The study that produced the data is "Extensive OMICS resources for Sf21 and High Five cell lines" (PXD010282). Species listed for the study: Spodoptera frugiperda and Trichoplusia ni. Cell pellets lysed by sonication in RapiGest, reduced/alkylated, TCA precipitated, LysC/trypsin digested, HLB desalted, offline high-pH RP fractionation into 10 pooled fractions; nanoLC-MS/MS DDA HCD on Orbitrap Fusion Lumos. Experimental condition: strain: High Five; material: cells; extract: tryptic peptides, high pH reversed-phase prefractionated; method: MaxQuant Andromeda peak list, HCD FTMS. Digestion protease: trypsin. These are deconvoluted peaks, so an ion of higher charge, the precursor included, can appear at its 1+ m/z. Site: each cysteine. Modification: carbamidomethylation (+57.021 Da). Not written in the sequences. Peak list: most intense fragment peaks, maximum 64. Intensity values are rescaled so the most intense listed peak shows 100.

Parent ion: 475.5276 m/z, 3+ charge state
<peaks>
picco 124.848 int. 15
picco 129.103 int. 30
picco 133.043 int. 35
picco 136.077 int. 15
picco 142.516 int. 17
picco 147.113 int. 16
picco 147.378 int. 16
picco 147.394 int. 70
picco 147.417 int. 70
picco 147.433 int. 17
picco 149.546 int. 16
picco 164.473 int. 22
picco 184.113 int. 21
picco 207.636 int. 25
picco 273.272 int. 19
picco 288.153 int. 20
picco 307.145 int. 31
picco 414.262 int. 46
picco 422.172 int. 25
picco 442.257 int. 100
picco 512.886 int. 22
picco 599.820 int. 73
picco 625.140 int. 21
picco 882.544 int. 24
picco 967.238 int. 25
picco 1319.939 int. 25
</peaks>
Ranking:
1. RWVCDGDNDCK (0.90)
Calculated mass: 1423.5609 Da
Mass error: +0.1 ppm
Bonds covered: 4 of 10
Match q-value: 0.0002
Protein match: Sortilin-related receptor (LOC113495973, A0A7E5VR08)
Position in protein: 1354-1364
Organism: Trichoplusia ni
Order not shown by the fragments: R1-V3, C4-N8
Assigned peaks: 147.11 y1; 307.15 y2; 422.17 y3; 442.26 b3; 129.10 y1-H2O; 414.26 a3; 133.04 immonium C(cam)